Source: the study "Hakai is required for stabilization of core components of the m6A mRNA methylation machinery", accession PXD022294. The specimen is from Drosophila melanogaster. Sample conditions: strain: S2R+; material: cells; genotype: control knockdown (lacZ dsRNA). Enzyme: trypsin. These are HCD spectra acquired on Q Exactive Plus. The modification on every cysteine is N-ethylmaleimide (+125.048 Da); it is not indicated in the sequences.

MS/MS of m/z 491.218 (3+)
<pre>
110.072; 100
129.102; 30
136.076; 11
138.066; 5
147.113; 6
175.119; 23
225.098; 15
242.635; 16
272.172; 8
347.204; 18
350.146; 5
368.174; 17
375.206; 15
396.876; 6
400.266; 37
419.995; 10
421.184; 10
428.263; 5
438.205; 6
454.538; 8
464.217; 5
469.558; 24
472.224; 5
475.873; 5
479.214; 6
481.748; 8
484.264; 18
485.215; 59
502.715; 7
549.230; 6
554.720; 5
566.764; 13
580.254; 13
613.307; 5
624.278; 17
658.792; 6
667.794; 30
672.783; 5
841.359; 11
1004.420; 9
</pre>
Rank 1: HSDKYCEHTAR
Confidence: very strong
Formula: C61H90N20O21S
Explained intensity: 61%
Bond coverage: 9 of 10
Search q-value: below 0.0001
Protein match: Nuclear pore complex protein Nup205 (Nup205, Q8IQV9)
Location: 1092-1102
Neutral mass: 1470.632 Da
Annotated peaks:
m/z 110.072: H immonium
m/z 136.076: Y immonium
m/z 175.119: y1
m/z 225.098: b2
m/z 242.635: y4++
m/z 347.204: y3
m/z 421.184: y6++
m/z 484.264: y4
m/z 485.215: prec-H2O+++
m/z 502.715: y7++
m/z 566.764: y8++
m/z 613.307: y5
m/z 624.278: y9++
m/z 658.792: y10-H2O++
m/z 667.794: y10++
m/z 841.359: y6
m/z 1004.420: y7